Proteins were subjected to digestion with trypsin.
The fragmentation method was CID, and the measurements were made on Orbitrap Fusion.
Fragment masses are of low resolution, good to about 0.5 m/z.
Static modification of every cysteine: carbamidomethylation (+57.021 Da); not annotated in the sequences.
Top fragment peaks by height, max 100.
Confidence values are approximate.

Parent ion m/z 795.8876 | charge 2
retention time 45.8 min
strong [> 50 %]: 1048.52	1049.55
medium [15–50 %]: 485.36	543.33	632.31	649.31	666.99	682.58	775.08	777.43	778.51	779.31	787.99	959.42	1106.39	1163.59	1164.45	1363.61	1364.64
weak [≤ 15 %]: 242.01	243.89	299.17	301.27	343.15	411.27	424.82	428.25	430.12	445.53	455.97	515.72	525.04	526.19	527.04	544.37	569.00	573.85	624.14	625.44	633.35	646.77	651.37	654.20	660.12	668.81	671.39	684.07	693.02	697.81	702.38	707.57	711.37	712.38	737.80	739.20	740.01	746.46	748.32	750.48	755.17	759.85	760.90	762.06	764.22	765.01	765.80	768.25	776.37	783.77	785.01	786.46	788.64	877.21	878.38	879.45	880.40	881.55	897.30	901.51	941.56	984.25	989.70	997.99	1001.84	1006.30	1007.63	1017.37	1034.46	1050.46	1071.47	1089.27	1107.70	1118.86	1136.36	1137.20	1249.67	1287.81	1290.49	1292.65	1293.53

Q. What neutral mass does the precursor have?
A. First m/z − 1.00728, then × 2: 1589.761 Da.

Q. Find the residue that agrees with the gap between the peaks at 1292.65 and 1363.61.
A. Peak-to-peak difference 70.96; matches alanine (A), residue mass 71.04.

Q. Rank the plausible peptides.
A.
1) INAEDPATFM(+15.99)PSPGK (confidence 99%)

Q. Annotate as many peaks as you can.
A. y10 1048.52, y10 13C 1049.55, b5 543.33, y5 485.36, y6 632.31, y7 779.31, b9 959.42, y11 1163.59, b10 1106.39, y13 2+ 682.58, y11 13C 1164.45, y13 13C 1364.64, y13 1363.61, y12 1292.65, y10 2+ or b5-H2O 525.04, y8 880.40, y3 301.27, y6 13C 633.35, b7 711.37, b12 1290.49, b4 428.25, b3 299.17, y12 13C 1293.53, b5 13C 544.37, b9-H2O 941.56, b7 13C 712.38, b4-NH3 411.27